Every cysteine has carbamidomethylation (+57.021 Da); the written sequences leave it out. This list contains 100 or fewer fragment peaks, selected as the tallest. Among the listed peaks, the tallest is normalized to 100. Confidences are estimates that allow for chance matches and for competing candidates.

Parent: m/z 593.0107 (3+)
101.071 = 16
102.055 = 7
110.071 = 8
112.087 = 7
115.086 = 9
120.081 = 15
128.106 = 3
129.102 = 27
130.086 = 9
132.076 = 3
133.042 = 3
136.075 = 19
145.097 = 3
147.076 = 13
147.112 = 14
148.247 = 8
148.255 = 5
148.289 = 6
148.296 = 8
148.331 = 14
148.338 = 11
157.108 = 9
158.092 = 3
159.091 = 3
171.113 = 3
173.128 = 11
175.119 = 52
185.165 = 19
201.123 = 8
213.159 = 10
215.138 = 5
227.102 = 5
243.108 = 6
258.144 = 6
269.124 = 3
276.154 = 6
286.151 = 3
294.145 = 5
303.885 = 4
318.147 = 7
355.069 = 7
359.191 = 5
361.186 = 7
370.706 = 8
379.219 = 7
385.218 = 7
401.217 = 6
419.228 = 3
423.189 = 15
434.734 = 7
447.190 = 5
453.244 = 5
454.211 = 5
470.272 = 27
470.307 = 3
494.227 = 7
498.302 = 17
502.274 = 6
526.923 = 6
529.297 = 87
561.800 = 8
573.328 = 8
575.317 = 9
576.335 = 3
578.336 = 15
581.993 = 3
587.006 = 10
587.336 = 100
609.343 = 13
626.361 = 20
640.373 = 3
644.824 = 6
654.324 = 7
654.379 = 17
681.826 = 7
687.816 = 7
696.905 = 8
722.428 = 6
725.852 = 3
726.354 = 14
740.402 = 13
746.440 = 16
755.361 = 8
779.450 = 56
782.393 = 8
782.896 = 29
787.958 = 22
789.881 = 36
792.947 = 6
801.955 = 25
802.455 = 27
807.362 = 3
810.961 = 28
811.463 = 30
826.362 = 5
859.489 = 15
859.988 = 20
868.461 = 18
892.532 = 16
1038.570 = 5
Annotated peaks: 101.071 immonium Q, 102.055 immonium E, 112.087 immonium R-NH3, 157.108 y1-H2O, 158.092 y1-NH3, 171.113 LG internal, 175.119 y1, 185.165 VL-CO internal, 213.159 VL internal, 243.108 QN internal, 269.124 b2-NH3, 286.151 b2, 370.706 b6^2, 385.218 b3, 434.734 b7^2, 453.244 y4-NH3, 470.272 y4, 470.307 a4, 498.302 b4, 587.006 p-H2O^3, 587.336 p-NH3^3, 626.361 b5, 654.379 b11^2, 696.905 y12^2, 722.428 y6-NH3, 740.402 b6, 746.440 y13^2, 779.450 y7-NH3, 792.947 b14-H2O^2, 801.955 b14^2, 802.455 y14-NH3^2, 810.961 y14^2, 811.463 y14^2+i, 868.461 b7, 892.532 y8-NH3, 1038.570 b9
Top hit: REVLQNQLGIRPPTR (very high, 99%)
Precursor mass error: -0.9 ppm | Share of listed intensity explained: 48% | Cleavages seen: 10 of 14 | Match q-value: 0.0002 | Source protein: E3 ubiquitin-protein ligase HUWE1 (HUWE1, Q7Z6Z7) | Order not shown by the fragments: L8-G9, I10-R11, P12-T14

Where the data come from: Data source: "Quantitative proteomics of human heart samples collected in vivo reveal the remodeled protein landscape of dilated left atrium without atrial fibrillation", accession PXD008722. Source organism: Homo sapiens. Conditions of this sample: material: right atrium biopsy; clinical group: mitral valve regurgitation; fraction: 1. The proteins had been digested by trypsin. Precursors were fragmented using HCD; instrument: Q Exactive.